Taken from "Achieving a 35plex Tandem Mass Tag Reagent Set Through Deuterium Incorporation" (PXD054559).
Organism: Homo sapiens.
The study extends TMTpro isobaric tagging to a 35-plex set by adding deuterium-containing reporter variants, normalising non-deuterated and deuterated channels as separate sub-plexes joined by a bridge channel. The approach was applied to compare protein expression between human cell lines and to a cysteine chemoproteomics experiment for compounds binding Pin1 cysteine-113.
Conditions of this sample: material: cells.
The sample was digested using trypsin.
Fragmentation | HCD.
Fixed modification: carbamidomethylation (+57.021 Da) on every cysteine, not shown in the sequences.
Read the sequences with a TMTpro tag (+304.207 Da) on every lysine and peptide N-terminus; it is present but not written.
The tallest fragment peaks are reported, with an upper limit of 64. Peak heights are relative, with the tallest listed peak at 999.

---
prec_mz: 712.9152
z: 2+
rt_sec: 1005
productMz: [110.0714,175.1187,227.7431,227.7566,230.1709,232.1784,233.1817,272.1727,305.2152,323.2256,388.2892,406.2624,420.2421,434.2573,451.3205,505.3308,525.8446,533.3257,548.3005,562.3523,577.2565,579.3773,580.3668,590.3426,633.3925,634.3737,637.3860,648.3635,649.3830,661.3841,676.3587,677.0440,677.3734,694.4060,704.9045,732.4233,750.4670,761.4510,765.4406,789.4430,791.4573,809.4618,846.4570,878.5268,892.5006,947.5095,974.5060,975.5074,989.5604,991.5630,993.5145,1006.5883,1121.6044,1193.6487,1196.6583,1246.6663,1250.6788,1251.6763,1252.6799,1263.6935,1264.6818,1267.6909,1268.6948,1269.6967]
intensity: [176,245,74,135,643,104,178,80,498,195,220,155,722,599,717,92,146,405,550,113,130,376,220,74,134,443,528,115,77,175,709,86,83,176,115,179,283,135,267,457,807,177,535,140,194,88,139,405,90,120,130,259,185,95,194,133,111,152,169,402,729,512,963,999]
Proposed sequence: EVTPDQK
Estimated probability: 0.99
Molecular formula: C50[13C]14H107N11[15N]4O20; Monoisotopic mass: 1423.8168 Da; Cleavages seen: 6 of 6; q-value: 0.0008; From protein: PRELI domain-containing protein 1, mitochondrial (PRELID1, Q9Y255); Residues: 43-49; Organism: Homo sapiens
Peaks accounted for: {"y4": 791.46, "y1": 451.32, "b1": 434.26, "b5": 846.46, "cleaved tag": 305.22, "b3": 634.37, "b2": 533.33, "y2": 579.38, "y5": 892.50, "y3": 694.41, "a1": 406.26, "b6": 974.51, "y2-NH3": 562.35, "a2": 505.33, "y3-NH3": 677.37}
Likely co-fragmented peptide: DQQIGEK, 2+, precursor 713.41. Ions: b2 548.30, y2 580.37, y3 637.39, b3 676.36, y4 750.47, b4 789.44, y5 878.53, b6 975.51, y6 1006.59